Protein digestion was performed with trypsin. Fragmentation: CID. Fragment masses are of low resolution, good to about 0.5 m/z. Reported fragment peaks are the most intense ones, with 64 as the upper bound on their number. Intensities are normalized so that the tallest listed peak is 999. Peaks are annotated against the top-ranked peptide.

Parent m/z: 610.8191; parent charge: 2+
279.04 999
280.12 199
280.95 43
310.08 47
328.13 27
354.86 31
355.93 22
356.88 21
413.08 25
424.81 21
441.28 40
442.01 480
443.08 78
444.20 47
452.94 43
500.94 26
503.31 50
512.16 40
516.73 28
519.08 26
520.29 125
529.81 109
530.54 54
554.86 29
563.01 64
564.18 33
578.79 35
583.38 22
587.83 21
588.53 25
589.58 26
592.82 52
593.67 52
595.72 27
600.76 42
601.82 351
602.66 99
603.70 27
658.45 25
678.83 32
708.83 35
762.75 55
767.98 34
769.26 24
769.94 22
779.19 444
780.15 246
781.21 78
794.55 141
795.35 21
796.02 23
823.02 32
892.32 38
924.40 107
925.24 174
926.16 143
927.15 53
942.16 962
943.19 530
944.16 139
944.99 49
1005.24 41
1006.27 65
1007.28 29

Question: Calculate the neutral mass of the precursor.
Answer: Result 1219.624 Da; calc: (m/z − 1.00728) × 2.

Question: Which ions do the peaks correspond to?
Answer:
- 279.04: y(2)
- 442.01: y(3)
- 443.08: y(3) isotope
- 512.16: b(5)
- 601.82: precursor-H2O++
- 779.19: b(8)
- 780.15: b(8) isotope
- 924.40: b(9)-H2O
- 925.24: b(9)-NH3
- 942.16: b(9)
- 943.19: b(9) isotope

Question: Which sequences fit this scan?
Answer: QIGVNGPIYPY - 0.90

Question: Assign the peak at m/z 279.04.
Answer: The ion y(2) gives the peak at m/z 279.04; it corresponds to the last 2 residues (PY), charge 1+.

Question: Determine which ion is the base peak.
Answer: The peak at m/z 279.04 is the ion y(2), which here means the last 2 residues (PY), charge 1+.

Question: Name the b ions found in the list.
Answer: b5, b8 and b9.

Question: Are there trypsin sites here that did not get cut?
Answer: There are none.